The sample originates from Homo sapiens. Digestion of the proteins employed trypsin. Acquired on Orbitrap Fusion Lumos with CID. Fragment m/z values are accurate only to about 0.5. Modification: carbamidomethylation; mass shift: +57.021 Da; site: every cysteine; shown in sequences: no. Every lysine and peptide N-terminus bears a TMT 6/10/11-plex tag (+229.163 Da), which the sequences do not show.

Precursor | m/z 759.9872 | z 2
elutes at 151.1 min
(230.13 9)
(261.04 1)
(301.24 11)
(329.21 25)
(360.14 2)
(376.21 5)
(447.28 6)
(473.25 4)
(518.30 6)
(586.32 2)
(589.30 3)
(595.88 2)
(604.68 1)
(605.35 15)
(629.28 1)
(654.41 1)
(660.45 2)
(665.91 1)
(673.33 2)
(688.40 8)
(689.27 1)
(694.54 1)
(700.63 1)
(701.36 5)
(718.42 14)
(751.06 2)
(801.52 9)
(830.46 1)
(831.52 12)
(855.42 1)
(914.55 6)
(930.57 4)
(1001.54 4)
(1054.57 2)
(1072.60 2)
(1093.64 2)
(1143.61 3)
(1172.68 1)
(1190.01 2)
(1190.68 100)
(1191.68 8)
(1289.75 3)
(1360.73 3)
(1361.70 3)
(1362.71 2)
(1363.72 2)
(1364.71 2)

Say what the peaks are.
{"y1": 376.21, "y2": 447.28, "y3": 518.30, "y4": 605.35, "y5": 718.42, "y6": 831.52, "y7": 930.57, "y9": 1190.68, "b1": 329.21, "b3": 589.30, "b4": 688.40, "b5": 801.52, "b6": 914.55, "b7": 1001.54, "b8": 1072.60, "b9": 1143.61, "y5-17": 701.36, "y9-18": 1172.68, "b8-18": 1054.57, "a1": 301.24, "b4 13C": 689.27, "y9 13C": 1191.68}

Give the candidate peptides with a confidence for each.
VPYVIISAAK [0.99]

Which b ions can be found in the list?
b1, b3, b4, b5, b6, b7, b8 and b9.

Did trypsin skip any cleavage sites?
The peptide contains none.

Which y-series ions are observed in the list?
y1, y2, y3, y4, y5, y6, y7 and y9.

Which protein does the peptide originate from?
DNA polymerase delta catalytic subunit (POLD1, P28340), residues 922 to 931.